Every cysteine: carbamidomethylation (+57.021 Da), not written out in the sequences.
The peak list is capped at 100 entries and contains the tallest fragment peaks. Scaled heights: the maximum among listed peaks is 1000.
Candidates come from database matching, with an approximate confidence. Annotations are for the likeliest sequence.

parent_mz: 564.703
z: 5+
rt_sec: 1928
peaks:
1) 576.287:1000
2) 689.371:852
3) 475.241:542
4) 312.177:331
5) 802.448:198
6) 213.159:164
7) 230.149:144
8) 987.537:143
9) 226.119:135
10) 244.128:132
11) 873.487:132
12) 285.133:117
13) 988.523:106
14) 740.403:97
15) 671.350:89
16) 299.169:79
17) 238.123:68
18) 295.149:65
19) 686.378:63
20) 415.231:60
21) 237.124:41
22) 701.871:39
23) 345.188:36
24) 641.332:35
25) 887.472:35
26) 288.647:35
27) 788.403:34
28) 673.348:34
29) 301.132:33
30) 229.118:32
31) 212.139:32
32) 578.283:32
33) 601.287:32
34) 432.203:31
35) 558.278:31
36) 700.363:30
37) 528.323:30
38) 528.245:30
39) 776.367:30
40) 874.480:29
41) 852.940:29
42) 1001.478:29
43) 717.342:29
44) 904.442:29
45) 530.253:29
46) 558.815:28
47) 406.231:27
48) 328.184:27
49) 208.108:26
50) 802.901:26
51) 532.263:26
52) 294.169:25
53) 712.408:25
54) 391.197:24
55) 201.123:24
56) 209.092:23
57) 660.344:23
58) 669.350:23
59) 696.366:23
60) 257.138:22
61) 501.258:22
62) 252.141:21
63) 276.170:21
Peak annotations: 576.287 = y(4), 689.371 = y(5), 475.241 = y(3), 312.177 = y(2), 802.448 = y(6), 213.159 = b(2), 230.149 = internal TK, 987.537 = y(8), 244.128 = internal DK, 873.487 = y(7), 285.133 = internal FH, 988.523 = b(8), 740.403 = b(6), 671.350 = y(5)-H2O, 299.169 = internal NAI, 238.123 = y(3)²⁺, 295.149 = y(2)-NH3, 415.231 = internal TKNA, 701.871 = y(12)²⁺, 345.188 = y(5)²⁺, 887.472 = b(7), 288.647 = y(4)²⁺, 673.348 = b(18)³⁺, 229.118 = internal LD, 212.139 = internal TK-H2O, 432.203 = internal FHF, 558.278 = y(4)-H2O, 700.363 = b(12)-H2O²⁺, 852.940 = b(15)²⁺, 558.815 = b(9)²⁺, 406.231 = y(10)³⁺, 328.184 = b(3), 294.169 = y(2)-H2O, 712.408 = a(6), 391.197 = internal DKF, 201.123 = internal LD-CO, 257.138 = internal FH-CO, 276.170 = internal KF
Peptide call: VLDKFHFTKDSVADTKNAILTYHR
Conf.: 99%
Modifications: none | Chemical formula: C128H199N35O37 | Monoisotopic mass: 2818.4766 Da | Matched intensity: 85% | Backbone bonds with an ion: 16 of 23 | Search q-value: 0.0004

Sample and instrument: Recorded for this sample: organism: Hemiscolopendra marginata; material: whole venom; extract: tryptic digest with spiked E. coli protein standards. The digestion used trypsin. Instrument = Q Exactive HF.